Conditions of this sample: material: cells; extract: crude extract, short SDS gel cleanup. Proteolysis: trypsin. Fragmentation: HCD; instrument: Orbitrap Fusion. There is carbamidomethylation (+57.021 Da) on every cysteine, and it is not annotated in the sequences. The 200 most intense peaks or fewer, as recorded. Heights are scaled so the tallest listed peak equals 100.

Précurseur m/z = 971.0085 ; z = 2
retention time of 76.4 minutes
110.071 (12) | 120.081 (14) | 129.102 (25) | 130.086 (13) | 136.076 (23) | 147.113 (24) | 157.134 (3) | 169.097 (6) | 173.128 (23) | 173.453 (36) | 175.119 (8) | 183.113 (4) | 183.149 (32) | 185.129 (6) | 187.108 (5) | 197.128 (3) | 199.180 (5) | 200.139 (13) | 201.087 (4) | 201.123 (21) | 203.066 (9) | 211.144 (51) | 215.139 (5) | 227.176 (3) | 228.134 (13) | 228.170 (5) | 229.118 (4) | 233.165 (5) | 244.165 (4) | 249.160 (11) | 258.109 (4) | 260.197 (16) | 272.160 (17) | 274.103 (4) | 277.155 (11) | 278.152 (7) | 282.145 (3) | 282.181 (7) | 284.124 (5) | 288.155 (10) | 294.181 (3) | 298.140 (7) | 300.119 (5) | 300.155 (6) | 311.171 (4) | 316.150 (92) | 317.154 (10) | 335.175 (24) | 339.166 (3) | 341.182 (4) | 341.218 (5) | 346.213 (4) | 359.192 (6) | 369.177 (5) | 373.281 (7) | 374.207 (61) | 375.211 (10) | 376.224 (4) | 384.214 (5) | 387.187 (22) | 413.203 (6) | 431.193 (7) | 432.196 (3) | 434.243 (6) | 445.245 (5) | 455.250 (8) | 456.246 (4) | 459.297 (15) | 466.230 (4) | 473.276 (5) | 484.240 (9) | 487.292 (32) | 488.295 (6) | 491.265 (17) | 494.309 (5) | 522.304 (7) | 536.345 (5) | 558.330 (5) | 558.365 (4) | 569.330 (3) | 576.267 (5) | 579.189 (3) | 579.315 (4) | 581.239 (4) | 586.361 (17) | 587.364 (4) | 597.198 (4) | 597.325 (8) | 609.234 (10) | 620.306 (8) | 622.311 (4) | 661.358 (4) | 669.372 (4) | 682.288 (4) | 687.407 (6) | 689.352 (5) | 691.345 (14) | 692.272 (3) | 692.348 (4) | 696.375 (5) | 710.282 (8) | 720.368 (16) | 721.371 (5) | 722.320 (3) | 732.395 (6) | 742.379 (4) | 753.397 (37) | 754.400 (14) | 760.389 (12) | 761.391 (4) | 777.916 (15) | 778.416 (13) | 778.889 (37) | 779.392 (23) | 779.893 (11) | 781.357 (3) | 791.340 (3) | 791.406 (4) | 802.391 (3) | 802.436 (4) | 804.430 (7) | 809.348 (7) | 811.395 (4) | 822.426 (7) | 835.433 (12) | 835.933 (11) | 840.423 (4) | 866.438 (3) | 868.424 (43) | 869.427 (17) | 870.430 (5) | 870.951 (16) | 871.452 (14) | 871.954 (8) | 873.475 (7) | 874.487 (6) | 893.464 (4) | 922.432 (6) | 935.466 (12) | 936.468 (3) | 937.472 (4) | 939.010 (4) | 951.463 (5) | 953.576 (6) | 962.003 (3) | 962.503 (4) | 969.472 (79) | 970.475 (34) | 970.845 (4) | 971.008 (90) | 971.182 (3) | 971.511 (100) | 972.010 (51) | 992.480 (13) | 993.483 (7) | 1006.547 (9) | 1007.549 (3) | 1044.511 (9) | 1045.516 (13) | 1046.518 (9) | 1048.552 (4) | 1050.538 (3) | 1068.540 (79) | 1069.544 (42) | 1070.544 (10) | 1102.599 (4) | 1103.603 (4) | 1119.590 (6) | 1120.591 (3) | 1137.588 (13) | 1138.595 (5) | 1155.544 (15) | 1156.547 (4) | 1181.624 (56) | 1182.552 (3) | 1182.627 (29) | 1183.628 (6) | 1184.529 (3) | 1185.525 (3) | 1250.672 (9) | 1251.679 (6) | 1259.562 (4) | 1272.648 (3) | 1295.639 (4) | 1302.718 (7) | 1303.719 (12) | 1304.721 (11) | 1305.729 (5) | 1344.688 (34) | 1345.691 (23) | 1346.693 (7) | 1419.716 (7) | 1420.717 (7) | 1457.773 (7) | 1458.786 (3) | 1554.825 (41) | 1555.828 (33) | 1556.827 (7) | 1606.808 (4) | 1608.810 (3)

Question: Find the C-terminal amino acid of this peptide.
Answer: Lysine, i.e. K.

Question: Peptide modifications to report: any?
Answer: Yes, the peptide is modified: oxidation on H7.

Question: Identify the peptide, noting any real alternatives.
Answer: SIALHFH[Oxidation]ALMIAEGVGMK (confidence 99%)

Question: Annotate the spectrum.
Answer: 147.113 y1, 278.152 y2, 335.175 y3, 434.243 y4, 491.265 y5, 620.306 y6, 691.345 y7, 804.430 y8, 935.466 y9, 1048.552 y10, 1119.590 y11, 1272.648 y12, 1419.716 y13, 778.889 y14++, 835.433 y15++, 870.951 y16++, 201.123 b2, 272.160 b3, 522.304 b5, 669.372 b6, 822.426 b7, 893.464 b8, 1006.547 b9, 1137.588 b10, 1250.672 b11, 661.358 b12++, 129.102 y1-H2O, 130.086 y1-NH3, 183.113 b2-H2O, 173.128 a2, 244.165 a3, 494.309 a5, 962.003 precursor-H2O++, 971.008 precursor++, 258.109 internal AEG, 110.071 Imm-H, 120.081 Imm-F, 692.348 y7 iso1, 779.392 y14++ iso1, 779.893 y14++ iso2, 835.933 y15++ iso1, 871.452 y16++ iso1, 871.954 y16++ iso2, 936.468 y9 iso1, 962.503 precursor-H2O++ iso1, 971.511 precursor++ iso1, 972.010 precursor++ iso2, 1007.549 b9 iso1, 1120.591 y11 iso1, 1138.595 b10 iso1, 1251.679 b11 iso1, 1420.717 y13 iso1

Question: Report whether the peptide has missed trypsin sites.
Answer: Missed cleavages: none.

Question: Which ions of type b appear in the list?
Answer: b2, b3, b5, b6, b7, b8, b9, b10, b11 and b12.